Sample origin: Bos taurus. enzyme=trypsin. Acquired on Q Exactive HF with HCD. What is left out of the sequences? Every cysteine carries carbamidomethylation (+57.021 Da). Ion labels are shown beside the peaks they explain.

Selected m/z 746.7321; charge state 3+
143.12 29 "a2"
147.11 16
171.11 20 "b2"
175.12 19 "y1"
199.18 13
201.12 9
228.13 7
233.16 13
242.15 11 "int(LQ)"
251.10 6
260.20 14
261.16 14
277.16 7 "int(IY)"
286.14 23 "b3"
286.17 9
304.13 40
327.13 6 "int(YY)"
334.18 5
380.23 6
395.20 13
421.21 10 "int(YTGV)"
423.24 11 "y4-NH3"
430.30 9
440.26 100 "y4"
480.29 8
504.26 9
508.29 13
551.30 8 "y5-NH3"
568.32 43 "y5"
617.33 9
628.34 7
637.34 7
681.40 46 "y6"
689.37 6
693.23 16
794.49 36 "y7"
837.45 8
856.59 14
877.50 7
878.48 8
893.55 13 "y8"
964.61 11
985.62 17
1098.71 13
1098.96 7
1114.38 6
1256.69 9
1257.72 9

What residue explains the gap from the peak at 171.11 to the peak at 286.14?
Gap of 115.03 observed, consistent with residue mass 115.03 for aspartate (D).

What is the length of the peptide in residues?
Residue count: 20.

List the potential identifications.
{"GLDYYTGVIYEAVLLQPPAR": 0.99}